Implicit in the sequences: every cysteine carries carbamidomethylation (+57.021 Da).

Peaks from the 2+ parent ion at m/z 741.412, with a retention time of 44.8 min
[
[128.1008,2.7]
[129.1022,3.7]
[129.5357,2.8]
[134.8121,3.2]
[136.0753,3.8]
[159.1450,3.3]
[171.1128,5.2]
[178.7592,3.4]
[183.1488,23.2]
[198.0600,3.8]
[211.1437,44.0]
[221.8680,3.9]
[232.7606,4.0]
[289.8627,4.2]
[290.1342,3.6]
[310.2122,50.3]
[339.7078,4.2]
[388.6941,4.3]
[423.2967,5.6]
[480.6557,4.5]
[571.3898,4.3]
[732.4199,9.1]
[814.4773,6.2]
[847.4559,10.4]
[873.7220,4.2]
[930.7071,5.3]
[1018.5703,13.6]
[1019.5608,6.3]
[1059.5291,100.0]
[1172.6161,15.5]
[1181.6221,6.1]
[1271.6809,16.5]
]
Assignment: PLVIPDDTEITLR - good, 90%
Modifications: none; Monoisotopic mass: 1480.8137 Da; Matched intensity: 72%; Backbone bonds with an ion: 5 of 12; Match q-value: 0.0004; Order not fixed by the main ion series: P1-L2, P5-D6, T8-R13
Assigned peaks: 1059.5291 -> y9; 310.2122 -> b3; 211.1437 -> b2; 183.1488 -> a2; 1271.6809 -> y11; 1172.6161 -> y10; 847.4559 -> y7; 732.4199 -> y6; 423.2967 -> b4

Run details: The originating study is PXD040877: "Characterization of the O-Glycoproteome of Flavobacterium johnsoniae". In terms of species, the sample is from Flavobacterium johnsoniae UW101. The sample: strain: UW101; extract: SDS-PAGE gel bands, trypsin digest. Protein cleavage by trypsin. Recorded on Orbitrap Fusion Lumos.